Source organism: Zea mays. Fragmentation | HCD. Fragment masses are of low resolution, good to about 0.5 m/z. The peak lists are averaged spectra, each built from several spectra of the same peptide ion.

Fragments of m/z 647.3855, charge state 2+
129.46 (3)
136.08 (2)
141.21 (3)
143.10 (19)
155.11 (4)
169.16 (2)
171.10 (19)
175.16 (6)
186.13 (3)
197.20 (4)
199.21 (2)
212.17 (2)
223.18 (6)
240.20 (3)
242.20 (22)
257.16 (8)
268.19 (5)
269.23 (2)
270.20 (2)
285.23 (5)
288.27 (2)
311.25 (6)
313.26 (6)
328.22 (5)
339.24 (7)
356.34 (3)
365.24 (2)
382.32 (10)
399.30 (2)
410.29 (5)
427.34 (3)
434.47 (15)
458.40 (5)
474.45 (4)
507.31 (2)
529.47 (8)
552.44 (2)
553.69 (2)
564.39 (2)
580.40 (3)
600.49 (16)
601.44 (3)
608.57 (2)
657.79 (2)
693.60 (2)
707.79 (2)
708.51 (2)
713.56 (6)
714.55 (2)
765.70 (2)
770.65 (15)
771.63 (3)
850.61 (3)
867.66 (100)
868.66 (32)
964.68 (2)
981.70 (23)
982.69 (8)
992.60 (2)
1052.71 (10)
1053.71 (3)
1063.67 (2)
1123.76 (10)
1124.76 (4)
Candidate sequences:
- AVAANPGLAAGLLR (99%)
Modifications: none | Theoretical neutral mass: 1292.7565 Da | Backbone bonds with an ion: 11 of 13 | Order not fixed by the main ion series: A1-V2, G11-L12
Fragment matches: {"a2+": 143.10, "b2+": 171.10, "y1+": 175.16, "b3+": 242.20, "y2-H2O+": 270.20, "a4+": 285.23, "y2+": 288.27, "b4+": 313.26, "b5-NH3+": 410.29, "b5+": 427.34, "y9++": 434.47, "y4+": 458.40, "b6-NH3+": 507.31, "y5+": 529.47, "b7-NH3+": 564.39, "y6+": 600.49, "y6+ iso1": 601.44, "y7+": 713.56, "y7+ iso1": 714.55, "y8+": 770.65, "y8+ iso1": 771.63, "y9-NH3+": 850.61, "y9+": 867.66, "y9+ iso1": 868.66, "y10+": 981.70, "y10+ iso1": 982.69, "y11+": 1052.71, "y11+ iso1": 1053.71, "y12+": 1123.76, "y12+ iso1": 1124.76}